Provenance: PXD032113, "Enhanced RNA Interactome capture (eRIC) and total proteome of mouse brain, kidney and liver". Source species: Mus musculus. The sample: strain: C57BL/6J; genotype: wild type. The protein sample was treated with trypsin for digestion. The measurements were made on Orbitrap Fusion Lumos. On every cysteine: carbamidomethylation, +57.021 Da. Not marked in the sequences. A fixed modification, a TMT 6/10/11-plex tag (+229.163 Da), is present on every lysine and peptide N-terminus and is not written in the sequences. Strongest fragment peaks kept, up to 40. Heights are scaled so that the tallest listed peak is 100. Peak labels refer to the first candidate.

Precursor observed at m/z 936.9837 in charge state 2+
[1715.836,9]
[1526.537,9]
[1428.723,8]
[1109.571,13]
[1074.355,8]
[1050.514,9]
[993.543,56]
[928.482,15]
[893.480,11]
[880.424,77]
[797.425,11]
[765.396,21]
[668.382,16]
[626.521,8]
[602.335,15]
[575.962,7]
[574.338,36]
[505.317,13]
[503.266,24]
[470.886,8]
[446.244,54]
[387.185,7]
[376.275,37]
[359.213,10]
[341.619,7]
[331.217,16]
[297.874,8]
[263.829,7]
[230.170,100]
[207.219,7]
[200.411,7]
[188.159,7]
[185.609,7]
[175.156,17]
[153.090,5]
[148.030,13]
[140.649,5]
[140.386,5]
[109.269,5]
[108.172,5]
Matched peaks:
m/z 230.170: tag ion
m/z 331.217: b1
m/z 376.275: y1
m/z 446.244: b2
m/z 503.266: b3
m/z 505.317: y2
m/z 574.338: a4
m/z 602.335: b4
m/z 668.382: y3
m/z 765.396: b5
m/z 797.425: y4
m/z 880.424: b6
m/z 993.543: y6
Top candidate: TDGVYDPVEYEK
Confidence: 0.99
Error: -1.6 ppm | Intensity explained: 68% | Cleavages seen: 10 of 11 | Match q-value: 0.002 | Protein's organism: Mus musculus | Precursor neutral mass: 1871.953 Da | Stretches of unproven order: P7-V8